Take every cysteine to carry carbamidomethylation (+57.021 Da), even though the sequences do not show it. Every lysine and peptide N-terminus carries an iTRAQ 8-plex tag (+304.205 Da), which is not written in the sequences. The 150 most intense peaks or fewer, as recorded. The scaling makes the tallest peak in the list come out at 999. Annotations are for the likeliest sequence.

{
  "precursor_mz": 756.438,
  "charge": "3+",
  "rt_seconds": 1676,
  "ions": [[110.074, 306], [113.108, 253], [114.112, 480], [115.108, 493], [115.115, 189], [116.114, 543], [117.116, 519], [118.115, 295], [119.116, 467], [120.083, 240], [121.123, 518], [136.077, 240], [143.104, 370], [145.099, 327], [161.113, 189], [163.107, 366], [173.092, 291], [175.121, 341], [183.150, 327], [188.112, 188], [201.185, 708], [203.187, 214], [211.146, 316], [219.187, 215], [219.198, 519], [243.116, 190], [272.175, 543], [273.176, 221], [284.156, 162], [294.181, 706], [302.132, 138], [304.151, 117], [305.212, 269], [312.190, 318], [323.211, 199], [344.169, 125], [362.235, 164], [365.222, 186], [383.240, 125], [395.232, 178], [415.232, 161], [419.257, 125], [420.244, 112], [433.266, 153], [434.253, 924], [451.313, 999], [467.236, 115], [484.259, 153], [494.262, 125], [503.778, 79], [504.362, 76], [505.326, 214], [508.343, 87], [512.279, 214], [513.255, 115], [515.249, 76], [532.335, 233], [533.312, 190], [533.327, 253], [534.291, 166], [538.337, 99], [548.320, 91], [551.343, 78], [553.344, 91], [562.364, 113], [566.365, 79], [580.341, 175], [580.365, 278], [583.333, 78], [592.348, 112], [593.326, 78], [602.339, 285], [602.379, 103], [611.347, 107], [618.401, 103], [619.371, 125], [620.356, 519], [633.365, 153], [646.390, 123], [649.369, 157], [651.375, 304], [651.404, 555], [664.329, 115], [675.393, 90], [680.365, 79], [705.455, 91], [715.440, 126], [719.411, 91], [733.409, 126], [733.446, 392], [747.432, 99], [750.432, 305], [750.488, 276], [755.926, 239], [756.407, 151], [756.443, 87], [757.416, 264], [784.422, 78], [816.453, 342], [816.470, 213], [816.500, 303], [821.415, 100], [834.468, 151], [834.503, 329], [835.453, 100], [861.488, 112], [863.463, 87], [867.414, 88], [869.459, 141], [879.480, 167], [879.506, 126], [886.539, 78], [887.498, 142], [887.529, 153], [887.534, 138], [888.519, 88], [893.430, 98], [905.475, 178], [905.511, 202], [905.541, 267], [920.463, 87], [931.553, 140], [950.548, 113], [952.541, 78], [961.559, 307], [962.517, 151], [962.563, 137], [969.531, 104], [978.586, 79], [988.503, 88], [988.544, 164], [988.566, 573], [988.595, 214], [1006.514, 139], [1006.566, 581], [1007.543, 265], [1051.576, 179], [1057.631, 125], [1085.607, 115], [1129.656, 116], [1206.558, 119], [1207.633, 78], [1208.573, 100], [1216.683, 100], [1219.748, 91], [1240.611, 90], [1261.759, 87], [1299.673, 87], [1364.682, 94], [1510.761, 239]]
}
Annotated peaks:
113.108 reporter
114.112 reporter
115.108 reporter
115.115 reporter
116.114 reporter
117.116 reporter
118.115 reporter
119.116 reporter
121.123 reporter
294.181 int. TPL-H2O
305.212 tag ion
312.190 int. TPL
434.253 b1
451.313 y1
505.326 a2
533.327 b2
580.365 y2
602.339 b3-H2O
620.356 b3
651.404 y3
715.440 b4-H2O
733.446 b4
750.432 precursor-H2O+++
816.470 b5-H2O
834.503 b5
861.488 y5-H2O
879.506 y5
887.529 b6-H2O
905.511 b6
950.548 y6
988.566 b7-H2O
1006.566 b7
1051.576 y7
1085.607 b8-H2O
Peptide matches:
  EVSLTATPLTAEVAEK (99%)
Mods: only the fixed ones
Molecular formula: C86[13C]14H171N23[15N]2O33
Matched intensity: 39%
Precursor neutral mass: 2266.292 Da

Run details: The sample was prepared from Arachis hypogaea. Recorded for this sample: run type: fraction series; material: shell; extract: high-pH reversed-phase peptide fraction; itraq channels: mixed treatment conditions. The protein sample was treated with trypsin for digestion. For these measurements the instrument was TripleTOF 5600.